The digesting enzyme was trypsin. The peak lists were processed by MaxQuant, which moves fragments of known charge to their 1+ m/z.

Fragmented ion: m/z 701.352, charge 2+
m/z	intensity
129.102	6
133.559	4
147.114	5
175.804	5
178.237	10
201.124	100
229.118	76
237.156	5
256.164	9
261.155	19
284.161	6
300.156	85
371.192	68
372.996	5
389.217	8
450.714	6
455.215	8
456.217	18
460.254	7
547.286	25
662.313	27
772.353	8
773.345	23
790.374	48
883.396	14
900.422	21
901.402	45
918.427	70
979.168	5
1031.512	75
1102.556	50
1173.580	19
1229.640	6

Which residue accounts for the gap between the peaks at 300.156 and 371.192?
Delta = 71.036; match: alanine (A) (residue mass 71.037).

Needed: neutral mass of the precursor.
The expression (m/z − 1.00728) × 2 evaluates to 1400.689 Da.

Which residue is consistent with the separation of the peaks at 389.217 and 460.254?
The difference is 71.037, which corresponds to alanine (A), residue mass 71.037.

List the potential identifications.
1) DIAALQQDSAQNK (99%)

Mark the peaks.
y1-H2O 129.102, y1 147.114, a2 201.124, b2 229.118, internal-IAA 256.164, y2 261.155, b3 300.156, b4 371.192, y3 389.217, y8-H2O++ 450.714, y4 460.254, y5 547.286, y6 662.313, y7-H2O 772.353, y7-NH3 773.345, y7 790.374, y8-H2O 900.422, y8-NH3 901.402, y8 918.427, y9 1031.512, y10 1102.556, y11 1173.580

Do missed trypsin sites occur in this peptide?
There are none.

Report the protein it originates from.
SFRICE_010440 (SFRICE_010440, A0A2H1V5L6, Spodoptera frugiperda), residues 54 to 66 (not unique: other genes encoding it, 3).